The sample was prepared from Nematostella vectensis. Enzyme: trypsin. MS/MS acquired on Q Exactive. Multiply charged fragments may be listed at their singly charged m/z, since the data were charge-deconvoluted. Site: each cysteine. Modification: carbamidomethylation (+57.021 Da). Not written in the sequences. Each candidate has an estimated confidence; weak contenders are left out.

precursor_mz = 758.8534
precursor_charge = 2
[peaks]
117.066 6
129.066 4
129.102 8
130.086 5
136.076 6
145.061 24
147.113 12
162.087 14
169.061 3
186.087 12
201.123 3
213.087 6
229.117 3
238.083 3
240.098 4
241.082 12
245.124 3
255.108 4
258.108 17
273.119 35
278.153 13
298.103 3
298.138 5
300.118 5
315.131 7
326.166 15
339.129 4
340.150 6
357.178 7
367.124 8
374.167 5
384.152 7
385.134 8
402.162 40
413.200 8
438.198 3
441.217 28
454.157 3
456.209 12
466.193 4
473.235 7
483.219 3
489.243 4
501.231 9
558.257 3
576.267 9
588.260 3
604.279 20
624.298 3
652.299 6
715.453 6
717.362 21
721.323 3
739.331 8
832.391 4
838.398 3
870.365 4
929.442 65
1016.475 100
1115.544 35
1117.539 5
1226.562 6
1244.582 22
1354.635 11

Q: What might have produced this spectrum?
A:
- SGQEVSPDLYYMK (secure)

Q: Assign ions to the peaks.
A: [(117.066, "a2"), (129.102, "y1-H2O"), (130.086, "y1-NH3"), (136.076, "Imm-Y"), (145.061, "b2"), (147.113, "y1"), (186.087, "internal GQ"), (201.123, "internal EV-CO"), (213.087, "internal PD"), (229.117, "internal EV"), (240.098, "internal QE-H2O"), (245.124, "a3"), (255.108, "b3-H2O"), (258.108, "internal QE"), (273.119, "b3"), (278.153, "y2"), (300.118, "internal SPD"), (315.131, "internal GQE"), (357.178, "internal QEV"), (374.167, "a4"), (384.152, "b4-H2O"), (385.134, "b4-NH3"), (402.162, "b4"), (413.200, "internal EVSP"), (441.217, "y3"), (473.235, "a5"), (483.219, "b5-H2O"), (501.231, "b5"), (588.260, "b6"), (604.279, "y4"), (652.299, "internal PDLYY"), (717.362, "y5"), (832.391, "y6"), (929.442, "y7"), (1016.475, "y8"), (1115.544, "y9"), (1244.582, "y10"), (1354.635, "y11-H2O")]

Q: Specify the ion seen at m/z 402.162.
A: m/z 402.162 is assigned as b4, that is, the first 4 residues (SGQE), charge 1+.

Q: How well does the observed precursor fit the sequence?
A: Error +0.5 ppm vs. calculated m/z 758.8530.

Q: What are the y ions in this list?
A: y1, y2, y3, y4, y5, y6, y7, y8, y9 and y10.